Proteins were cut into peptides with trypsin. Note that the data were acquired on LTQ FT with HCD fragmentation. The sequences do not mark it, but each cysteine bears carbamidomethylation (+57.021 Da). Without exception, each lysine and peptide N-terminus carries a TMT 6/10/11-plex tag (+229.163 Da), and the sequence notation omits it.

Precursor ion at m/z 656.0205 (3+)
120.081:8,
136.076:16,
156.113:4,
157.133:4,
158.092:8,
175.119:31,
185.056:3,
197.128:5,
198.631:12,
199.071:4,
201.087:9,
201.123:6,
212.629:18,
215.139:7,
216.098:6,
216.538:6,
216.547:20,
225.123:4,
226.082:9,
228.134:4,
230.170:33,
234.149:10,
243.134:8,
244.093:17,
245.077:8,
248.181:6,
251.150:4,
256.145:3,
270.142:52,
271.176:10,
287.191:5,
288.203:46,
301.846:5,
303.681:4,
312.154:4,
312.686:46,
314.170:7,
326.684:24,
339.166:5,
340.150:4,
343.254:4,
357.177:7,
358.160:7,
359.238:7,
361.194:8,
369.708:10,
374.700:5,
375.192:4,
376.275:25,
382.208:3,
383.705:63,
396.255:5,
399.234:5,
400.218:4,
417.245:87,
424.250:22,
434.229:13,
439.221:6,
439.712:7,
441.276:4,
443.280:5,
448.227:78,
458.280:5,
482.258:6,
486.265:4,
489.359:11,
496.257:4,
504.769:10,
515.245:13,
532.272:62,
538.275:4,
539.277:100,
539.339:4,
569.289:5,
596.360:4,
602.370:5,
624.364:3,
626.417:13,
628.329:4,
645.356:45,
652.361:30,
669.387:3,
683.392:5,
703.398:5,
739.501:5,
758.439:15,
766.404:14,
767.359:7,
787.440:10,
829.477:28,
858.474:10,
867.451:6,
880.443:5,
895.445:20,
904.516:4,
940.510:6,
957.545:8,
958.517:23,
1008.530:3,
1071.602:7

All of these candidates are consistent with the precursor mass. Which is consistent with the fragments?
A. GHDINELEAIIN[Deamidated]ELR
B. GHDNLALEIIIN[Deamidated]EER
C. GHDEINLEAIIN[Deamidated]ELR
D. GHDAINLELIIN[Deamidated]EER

Choice A, GHDINELEAIIN[Deamidated]ELR.

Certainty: 99%
Labelled peaks: {"y1-NH3": 158.092, "y1": 175.119, "internal EA": 201.087, "b2(2+)": 212.629, "internal EL-CO": 215.139, "internal NE-CO": 216.098, "internal EL-H2O": 225.123, "internal NE-H2O": 226.082, "internal IN": 228.134, "cleaved tag": 230.170, "internal EL": 243.134, "internal NE": 244.093, "internal N[Deamidated]E": 245.077, "b3(2+)": 270.142, "y2-NH3": 271.176, "b1": 287.191, "y2": 288.203, "internal LEA": 314.170, "b4(2+)": 326.684, "internal INE-H2O": 339.166, "internal IN[Deamidated]E-H2O": 340.150, "internal INE": 357.177, "internal IN[Deamidated]E": 358.160, "b5-H2O(2+)": 374.700, "b5-NH3(2+)": 375.192, "b5(2+)": 383.705, "a2": 396.255, "y3-H2O": 399.234, "y3-NH3": 400.218, "y3": 417.245, "b2": 424.250, "b6-H2O(2+)": 439.221, "b6-NH3(2+)": 439.712, "b6(2+)": 448.227, "b7-NH3(2+)": 496.257, "b7(2+)": 504.769, "y4-NH3": 515.245, "y4": 532.272, "b3": 539.277, "b8(2+)": 569.289, "a4": 624.364, "y5-NH3": 628.329, "y5": 645.356, "b4": 652.361, "y6": 758.439, "b5": 766.404, "y7": 829.477, "a6": 867.451, "b6": 895.445, "y8-H2O": 940.510, "y8": 958.517, "b7": 1008.530, "y9": 1071.602}